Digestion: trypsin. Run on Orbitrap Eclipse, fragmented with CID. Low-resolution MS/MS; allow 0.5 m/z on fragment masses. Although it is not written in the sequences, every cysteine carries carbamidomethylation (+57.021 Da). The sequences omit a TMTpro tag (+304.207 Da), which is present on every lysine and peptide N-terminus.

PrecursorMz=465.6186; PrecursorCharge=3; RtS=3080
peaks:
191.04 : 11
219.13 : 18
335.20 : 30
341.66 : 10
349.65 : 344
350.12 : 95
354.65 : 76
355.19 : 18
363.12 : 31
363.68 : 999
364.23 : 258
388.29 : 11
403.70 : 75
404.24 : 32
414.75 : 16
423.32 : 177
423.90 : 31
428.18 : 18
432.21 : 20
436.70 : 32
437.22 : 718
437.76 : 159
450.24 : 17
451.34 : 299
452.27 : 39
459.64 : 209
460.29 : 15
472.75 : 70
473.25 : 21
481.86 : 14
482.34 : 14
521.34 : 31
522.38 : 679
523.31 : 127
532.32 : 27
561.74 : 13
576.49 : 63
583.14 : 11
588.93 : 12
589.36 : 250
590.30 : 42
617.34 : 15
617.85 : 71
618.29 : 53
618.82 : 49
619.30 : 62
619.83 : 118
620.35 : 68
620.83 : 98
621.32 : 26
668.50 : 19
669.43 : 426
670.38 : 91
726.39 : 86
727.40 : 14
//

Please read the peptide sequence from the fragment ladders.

The precursor at m/z 465.6186 with charge 3+ has a neutral mass of 1393.834 Da.

y series, read from the C-terminus, beginning at water plus a proton (19.018):
y1 451.34: +432.32 = K(+304.21)
y2 522.38: +71.04 = A
y3 669.43: +147.05 = F
Step from the last y ion to MH+: 725.41 = an unread stretch

The b ladder begins at 1.007 (a proton) and is read from the N-terminus:
b1 404.24: +403.23 = V with the terminal +304.21
b ion 532.32: +128.08 = a gap (could be Q, or A + G, in either order)
b ion 589.36: +57.04 = G
b ion 726.39: +137.03 = H
MH+ - H2O - last b ion: 650.44 = an unread stretch

That gives V<gap 128.08>GHFAK; these steps do not settle the rest.

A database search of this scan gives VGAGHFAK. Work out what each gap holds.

GA weighs 128.059, for the gap of 128.08.
Whole peptide: calculated 1393.833 Da, measured 1393.834.

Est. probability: 99%
Peak identities:
ion	m/z
y1	451.34
y2	522.38
y3	669.43
y3++	335.20
y4++	403.70
b1	404.24
b3	532.32
b4	589.36
b5	726.39
b5++	363.68
b6++	437.22
b7++	472.75
precursor-H2O+++	459.64
y1 isotope	452.27
y2 isotope	523.31
b4 isotope	590.30
y3 isotope	670.38
b5 isotope	727.40